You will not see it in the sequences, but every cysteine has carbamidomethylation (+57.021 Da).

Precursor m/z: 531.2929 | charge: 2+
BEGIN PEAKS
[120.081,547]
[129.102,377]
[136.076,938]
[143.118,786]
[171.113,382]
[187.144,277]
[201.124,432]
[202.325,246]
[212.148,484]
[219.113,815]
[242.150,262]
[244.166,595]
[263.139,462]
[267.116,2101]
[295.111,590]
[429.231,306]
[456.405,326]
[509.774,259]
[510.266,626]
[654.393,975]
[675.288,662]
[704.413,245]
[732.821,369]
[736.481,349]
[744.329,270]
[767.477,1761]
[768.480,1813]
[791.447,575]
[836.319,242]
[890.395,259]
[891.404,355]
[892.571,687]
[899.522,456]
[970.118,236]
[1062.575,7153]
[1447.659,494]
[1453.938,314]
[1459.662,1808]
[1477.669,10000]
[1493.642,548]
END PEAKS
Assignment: YMITDIIGK(+8) - uncertain, 50%
Assignments: imm. Y (136.076), y2 (212.148), a2 (267.116), b2 (295.111), y6 (654.393), y7 (767.477)

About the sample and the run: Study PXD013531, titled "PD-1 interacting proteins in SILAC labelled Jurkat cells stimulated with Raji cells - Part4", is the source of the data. Sample organism: Homo sapiens. Conditions of this sample: strain: Jurkat T cells with heavy-labelled Raji B cells; material: PD-1-OST affinity-purified complexes from cell lysate; extract: Strep-Tactin affinity purification. Protease used: trypsin. Data acquired on Orbitrap Fusion Lumos. Fragment m/z values are singly charged equivalents where a charge could be assigned, and as recorded otherwise.